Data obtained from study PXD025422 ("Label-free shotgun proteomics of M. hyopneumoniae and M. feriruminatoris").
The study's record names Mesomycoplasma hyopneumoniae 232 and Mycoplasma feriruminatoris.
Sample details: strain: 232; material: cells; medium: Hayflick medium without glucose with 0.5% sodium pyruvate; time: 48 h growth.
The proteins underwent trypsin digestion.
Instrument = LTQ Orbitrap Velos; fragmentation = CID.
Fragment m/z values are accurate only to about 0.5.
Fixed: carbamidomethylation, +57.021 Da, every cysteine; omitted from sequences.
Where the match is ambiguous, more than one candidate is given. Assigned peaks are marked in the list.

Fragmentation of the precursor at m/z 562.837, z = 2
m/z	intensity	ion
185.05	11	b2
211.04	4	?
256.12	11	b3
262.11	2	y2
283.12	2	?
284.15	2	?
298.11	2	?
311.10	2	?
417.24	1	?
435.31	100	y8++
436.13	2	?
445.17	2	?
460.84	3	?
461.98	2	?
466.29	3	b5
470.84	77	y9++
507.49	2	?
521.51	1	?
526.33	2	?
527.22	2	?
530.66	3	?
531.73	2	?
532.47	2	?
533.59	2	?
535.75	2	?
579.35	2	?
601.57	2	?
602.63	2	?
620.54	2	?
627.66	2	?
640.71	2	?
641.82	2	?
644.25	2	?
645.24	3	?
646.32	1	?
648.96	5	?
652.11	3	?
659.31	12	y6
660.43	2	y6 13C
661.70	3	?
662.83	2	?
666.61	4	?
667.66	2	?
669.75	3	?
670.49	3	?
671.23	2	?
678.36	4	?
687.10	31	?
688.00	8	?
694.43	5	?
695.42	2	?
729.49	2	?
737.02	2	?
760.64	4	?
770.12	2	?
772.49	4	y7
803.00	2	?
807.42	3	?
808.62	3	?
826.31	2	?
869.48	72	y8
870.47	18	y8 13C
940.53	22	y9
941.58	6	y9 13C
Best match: ALAPLVNALDK
Chance of being right: 0.99
Mods: none | Elemental formula: C51H89N13O15 | Calculated mass: 1123.6601 Da | Share of listed intensity explained: 69% | Bond coverage: 5 of 10 | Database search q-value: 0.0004 | Protein match: Glyceraldehyde-3-phosphate dehydrogenase (gap, Q602B4) | Residues the ladder does not order: A1-L2, V6-L9, D10-K11